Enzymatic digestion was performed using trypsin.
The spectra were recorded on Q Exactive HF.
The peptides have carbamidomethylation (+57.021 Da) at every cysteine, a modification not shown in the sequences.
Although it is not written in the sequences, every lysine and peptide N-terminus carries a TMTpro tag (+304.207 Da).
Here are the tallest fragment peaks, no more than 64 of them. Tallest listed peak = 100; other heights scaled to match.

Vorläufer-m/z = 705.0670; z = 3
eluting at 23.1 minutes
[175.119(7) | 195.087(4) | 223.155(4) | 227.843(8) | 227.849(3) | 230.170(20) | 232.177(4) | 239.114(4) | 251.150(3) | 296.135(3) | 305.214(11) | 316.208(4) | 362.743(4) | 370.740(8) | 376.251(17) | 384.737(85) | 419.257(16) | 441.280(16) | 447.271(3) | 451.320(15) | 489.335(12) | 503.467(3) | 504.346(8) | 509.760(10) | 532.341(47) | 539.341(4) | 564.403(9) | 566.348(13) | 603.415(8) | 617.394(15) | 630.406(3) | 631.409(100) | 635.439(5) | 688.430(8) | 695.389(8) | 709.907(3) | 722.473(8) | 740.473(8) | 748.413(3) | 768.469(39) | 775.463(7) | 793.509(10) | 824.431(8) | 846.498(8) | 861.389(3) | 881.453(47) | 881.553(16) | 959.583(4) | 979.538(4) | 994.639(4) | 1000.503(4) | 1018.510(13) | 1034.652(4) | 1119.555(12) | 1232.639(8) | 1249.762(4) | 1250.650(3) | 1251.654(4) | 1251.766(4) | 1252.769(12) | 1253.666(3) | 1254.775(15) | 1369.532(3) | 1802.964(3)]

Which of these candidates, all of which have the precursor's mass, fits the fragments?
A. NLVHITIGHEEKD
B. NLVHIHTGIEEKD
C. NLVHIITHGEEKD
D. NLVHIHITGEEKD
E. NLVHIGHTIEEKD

Candidate C, NLVHIITHGEEKD.

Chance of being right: 99%
Peaks accounted for: y2 566.348 | y3 695.389 | y4 824.431 | y5 881.453 | y6 1018.510 | y6(2+) 509.760 | y7 1119.555 | y8 1232.639 | b1 419.257 | b2 532.341 | b3 631.409 | b4 768.469 | b4(2+) 384.737 | b5 881.553 | b5(2+) 441.280 | b6 994.639 | b10(2+) 709.907 | y6-H2O 1000.503 | b7-H2O(2+) 539.341 | a2 504.346 | a3 603.415 | a4 740.473 | internal HG 195.087 | internal HI-CO 223.155 | internal TH 239.114 | internal HI 251.150 | internal THG 296.135 | internal GEEK 748.413 | tag ion 305.214